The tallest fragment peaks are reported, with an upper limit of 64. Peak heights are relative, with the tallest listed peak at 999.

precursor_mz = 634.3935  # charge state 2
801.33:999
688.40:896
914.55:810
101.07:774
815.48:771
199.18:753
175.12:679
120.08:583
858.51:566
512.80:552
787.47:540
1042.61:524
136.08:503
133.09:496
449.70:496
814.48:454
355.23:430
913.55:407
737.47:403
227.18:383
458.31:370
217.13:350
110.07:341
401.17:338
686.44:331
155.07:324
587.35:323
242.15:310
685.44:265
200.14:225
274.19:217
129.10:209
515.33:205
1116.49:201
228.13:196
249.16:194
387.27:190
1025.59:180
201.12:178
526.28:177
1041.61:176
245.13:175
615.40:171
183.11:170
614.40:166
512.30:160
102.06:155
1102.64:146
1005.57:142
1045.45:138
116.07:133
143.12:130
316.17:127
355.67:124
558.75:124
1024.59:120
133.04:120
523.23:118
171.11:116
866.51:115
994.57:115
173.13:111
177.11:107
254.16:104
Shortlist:
* IIQVEAVQLVR - uncertain
* ILQVEAVQLVR - uncertain
These differ only by I and L, which have the same mass.
Neutral mass: 1266.772 Da
Peak labels, assuming the first:
101.07	immonium Q
102.06	immonium E
175.12	y(1)
199.18	a(2)
227.18	b(2)
274.19	y(2)
355.23	b(3)
387.27	y(3)
512.30	y(9)-18^2
515.33	y(4)
614.40	y(5)
685.44	y(6)
814.48	y(7)
913.55	y(8)
1041.61	y(9)

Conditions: Proteolysis was carried out with trypsin. Fragment spectra were generated by HCD and measured on Q Exactive.